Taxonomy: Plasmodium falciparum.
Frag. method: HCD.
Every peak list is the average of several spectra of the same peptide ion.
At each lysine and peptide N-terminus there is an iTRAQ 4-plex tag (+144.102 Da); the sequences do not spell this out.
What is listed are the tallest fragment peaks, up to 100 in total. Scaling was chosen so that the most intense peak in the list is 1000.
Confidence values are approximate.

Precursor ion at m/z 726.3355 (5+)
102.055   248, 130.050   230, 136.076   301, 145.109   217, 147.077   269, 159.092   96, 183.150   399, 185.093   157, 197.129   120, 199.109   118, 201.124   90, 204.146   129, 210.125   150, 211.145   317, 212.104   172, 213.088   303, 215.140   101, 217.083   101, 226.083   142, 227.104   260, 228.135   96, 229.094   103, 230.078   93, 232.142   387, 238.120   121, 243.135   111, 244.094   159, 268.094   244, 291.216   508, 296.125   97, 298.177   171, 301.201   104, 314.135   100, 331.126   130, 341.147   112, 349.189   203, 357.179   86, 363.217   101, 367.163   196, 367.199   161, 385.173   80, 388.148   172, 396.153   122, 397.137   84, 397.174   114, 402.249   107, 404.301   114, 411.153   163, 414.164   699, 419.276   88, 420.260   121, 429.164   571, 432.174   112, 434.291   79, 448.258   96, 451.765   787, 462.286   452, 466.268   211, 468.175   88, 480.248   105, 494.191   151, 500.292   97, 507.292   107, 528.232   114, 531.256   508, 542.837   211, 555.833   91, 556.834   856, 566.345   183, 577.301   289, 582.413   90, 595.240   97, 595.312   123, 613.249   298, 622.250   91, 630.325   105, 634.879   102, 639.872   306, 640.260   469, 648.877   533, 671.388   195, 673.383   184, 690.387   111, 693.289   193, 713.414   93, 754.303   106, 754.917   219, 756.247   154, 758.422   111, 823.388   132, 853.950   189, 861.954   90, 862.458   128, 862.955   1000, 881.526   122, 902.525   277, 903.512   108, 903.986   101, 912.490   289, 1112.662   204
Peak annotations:
y1 +Q: 147.077
y6: 756.247
b1 +S: 232.142
b4 +PSD: 531.256
b5 +V: 630.325
b6 +K: 902.525
b6^2: 451.765
b7^2 +P: 500.292
b8 +L: 1112.662
b8^2: 556.834
b10^2 +PS: 648.877
b12^2 +PD: 754.917
b14^2 +TD: 862.955
b15^2 +V: 912.490
y1-NH3: 130.050
y2-H2O: 244.094
y3-H3PO4: 331.126
y4-H3PO4: 432.174
b10-H2O^2: 639.872
b14-H2O^2: 853.950
a1: 204.146
a2: 301.201
int(PDT-H2O): 296.125
int(LPS): 298.177
int(PDT): 314.135
int(ENP): 341.147
int(IEN): 357.179
int(PSPD): 397.174
int(PDTD): 429.164
int(PDTDV): 528.232
int(VKPL): 582.413
int(PSPDTD): 613.249
int(PSDVK): 671.388
int(PLS(ph)SVE): 693.289
immonium E: 102.055
intact tag: 145.109
Peptide: SPSDVKPLPSPDTDVPLS(ph)SVEIENPETS(ph)DQ (0.35) / SPSDVKPLPSPDTDVPLSS(ph)VEIENPETS(ph)DQ (0.35) / SPSDVKPLPS(ph)PDTDVPLSSVEIENPETS(ph)DQ (0.05)